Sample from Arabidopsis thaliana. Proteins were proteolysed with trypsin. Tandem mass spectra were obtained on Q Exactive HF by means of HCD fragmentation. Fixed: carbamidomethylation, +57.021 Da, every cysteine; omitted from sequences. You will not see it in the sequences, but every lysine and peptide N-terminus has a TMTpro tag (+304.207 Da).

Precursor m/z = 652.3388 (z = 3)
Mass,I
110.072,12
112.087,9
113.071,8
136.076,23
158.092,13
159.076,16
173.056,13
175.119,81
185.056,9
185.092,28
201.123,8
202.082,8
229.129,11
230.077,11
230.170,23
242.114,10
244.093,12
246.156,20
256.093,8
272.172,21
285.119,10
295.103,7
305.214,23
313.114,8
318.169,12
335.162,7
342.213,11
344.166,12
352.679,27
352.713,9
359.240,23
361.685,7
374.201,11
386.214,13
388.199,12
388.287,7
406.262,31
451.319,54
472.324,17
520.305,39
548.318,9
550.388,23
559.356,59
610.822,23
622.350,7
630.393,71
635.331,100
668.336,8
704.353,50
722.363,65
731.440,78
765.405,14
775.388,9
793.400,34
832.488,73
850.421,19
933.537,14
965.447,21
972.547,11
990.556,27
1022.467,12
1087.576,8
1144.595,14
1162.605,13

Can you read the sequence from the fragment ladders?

Precursor record: m/z 652.3388 | charge 3+ | neutral mass 1953.995 Da.

From a start of water plus a proton (19.018), the y ions read from the C-terminal end:
y1 175.119: +156.101 = R
y2 246.156: +71.037 = A
y3 359.240: +113.084 = L/I
y4 472.324: +113.084 = L/I
y5 559.356: +87.032 = S
y6 630.393: +71.037 = A
y7 731.440: +101.047 = T
y8 832.488: +101.048 = T
y9 933.537: +101.049 = T
y10 990.556: +57.019 = G
y12 1162.605: +172.049 = perhaps D + G (order unknown)
Spacing between the final y ion and MH+: 792.40 = residues not identified by this step

b series, N-terminal end first, starting from the mass of a proton (1.007):
b1 406.262: +405.255 = T with the terminal +304.21
b2 520.305: +114.043 = N
b3 635.331: +115.026 = D
b4 722.363: +87.032 = S
b5 793.400: +71.037 = A
b6 850.421: +57.021 = G
b7 965.447: +115.026 = D
b8 1022.467: +57.020 = G

Matched peptide: TNDSAGDGTTTASILAR. Calculated mass: 1953.993 Da. The ladders do not distinguish L from I.

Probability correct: 0.99
Explained peaks: 112.09 is imm. R-17; 158.09 is y1-17; 159.08 is int(SA); 173.06 is int(GD); 175.12 is y1; 201.12 is int(SI); 202.08 is int(ND-28); 229.13 is y2-17; 230.08 is int(ND); 244.09 is int(AGD); 246.16 is y2; 305.21 is cleaved tag; 342.21 is y3-17; 359.24 is y3; 406.26 is b1; 472.32 is y4; 520.31 is b2; 559.36 is y5; 630.39 is y6; 635.33 is b3; 704.35 is b4-18; 722.36 is b4; 731.44 is y7; 765.41 is a5; 793.40 is b5; 832.49 is y8; 850.42 is b6; 933.54 is y9; 965.45 is b7; 972.55 is y10-18; 990.56 is y10; 1022.47 is b8; 1087.58 is y11-18; 1144.60 is y12-18; 1162.61 is y12